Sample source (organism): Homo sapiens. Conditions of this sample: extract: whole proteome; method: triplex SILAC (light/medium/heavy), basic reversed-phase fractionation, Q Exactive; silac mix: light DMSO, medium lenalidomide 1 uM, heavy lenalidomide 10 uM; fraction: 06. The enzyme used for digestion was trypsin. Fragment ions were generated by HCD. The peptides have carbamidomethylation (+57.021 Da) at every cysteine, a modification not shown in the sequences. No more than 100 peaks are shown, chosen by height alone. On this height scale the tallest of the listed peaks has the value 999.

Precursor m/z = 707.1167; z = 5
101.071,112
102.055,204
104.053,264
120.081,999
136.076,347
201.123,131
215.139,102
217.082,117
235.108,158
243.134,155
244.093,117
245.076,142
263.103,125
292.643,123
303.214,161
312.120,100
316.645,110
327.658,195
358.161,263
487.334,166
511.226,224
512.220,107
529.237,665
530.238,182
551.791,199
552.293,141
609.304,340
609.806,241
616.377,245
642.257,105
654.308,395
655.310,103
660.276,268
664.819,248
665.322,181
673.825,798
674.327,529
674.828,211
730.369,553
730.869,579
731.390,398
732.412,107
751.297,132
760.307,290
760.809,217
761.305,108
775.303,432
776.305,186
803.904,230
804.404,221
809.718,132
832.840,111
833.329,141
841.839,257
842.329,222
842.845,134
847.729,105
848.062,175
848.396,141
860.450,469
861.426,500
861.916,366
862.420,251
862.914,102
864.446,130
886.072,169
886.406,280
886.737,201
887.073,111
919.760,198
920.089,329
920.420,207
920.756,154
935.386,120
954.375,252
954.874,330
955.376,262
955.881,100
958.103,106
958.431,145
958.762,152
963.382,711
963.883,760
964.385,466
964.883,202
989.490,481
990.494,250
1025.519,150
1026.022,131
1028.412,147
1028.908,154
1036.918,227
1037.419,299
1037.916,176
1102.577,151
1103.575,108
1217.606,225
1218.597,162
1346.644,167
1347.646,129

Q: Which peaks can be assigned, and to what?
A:
- Q immonium, 101.071
- a(1), 102.055
- M immonium, 104.053
- F immonium, 120.081
- Y immonium, 136.076
- int(LE-CO), 215.139
- int(DT), 217.082
- int(DF-CO), 235.108
- int(LE), 243.134
- int(EN), 244.093
- int(DE), 245.076
- int(DF), 263.103
- y(2), 303.214
- int(LED), 358.161
- y(4), 487.334
- b(4)-H2O, 511.226
- b(4), 529.237
- b(4) iso1, 530.238
- y(9)²⁺, 551.791
- y(9)²⁺ iso1, 552.293
- y(10)²⁺, 609.304
- y(10)²⁺ iso1, 609.806
- y(5), 616.377
- b(5), 660.276
- y(11)-H2O²⁺, 664.819
- y(11)-H2O²⁺ iso1, 665.322
- y(11)²⁺, 673.825
- y(11)²⁺ iso1, 674.327
- y(11)²⁺ iso2, 674.828
- y(12)²⁺, 730.369
- y(12)²⁺ iso1, 730.869
- b(12)-H2O²⁺, 751.297
- b(12)²⁺, 760.307
- b(12)²⁺ iso1, 760.809
- b(12)²⁺ iso2, 761.305
- b(6), 775.303
- b(6) iso1, 776.305
- y(13)²⁺, 803.904
- y(13)²⁺ iso1, 804.404
- b(13)-H2O²⁺, 832.840
- b(13)-NH3²⁺, 833.329
- b(13)²⁺, 841.839
- y(20)³⁺, 847.729
- y(20)³⁺ iso1, 848.062
- y(20)³⁺ iso2, 848.396
- y(7), 860.450
- y(21)³⁺, 886.072
- y(21)³⁺ iso1, 886.406
- y(21)³⁺ iso2, 886.737
- y(21)³⁺ iso3, 887.073
- y(22)³⁺, 919.760
- y(22)³⁺ iso1, 920.089
- y(22)³⁺ iso2, 920.420
- y(22)³⁺ iso3, 920.756
- b(15)-H2O²⁺, 954.375
- b(15)-NH3²⁺, 954.874
- b(15)-NH3²⁺ iso1, 955.376
- b(15)-NH3²⁺ iso2, 955.881
- y(23)³⁺, 958.103
- y(23)³⁺ iso1, 958.431
- y(23)³⁺ iso2, 958.762
- b(15)²⁺, 963.382
- b(15)²⁺ iso1, 963.883
- b(15)²⁺ iso2, 964.385
- b(15)²⁺ iso3, 964.883
- y(8), 989.490
- y(8) iso1, 990.494
- b(16)-NH3²⁺, 1028.412
- b(16)-NH3²⁺ iso1, 1028.908
- b(16)²⁺, 1036.918
- b(16)²⁺ iso1, 1037.419
- b(16)²⁺ iso2, 1037.916
- y(9), 1102.577
- y(9) iso1, 1103.575
- y(10), 1217.606
- y(11), 1346.644
- y(11) iso1, 1347.646

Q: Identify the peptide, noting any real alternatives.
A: ERENMDTDDERQYQDFLEDLEEDEAIRK [99%]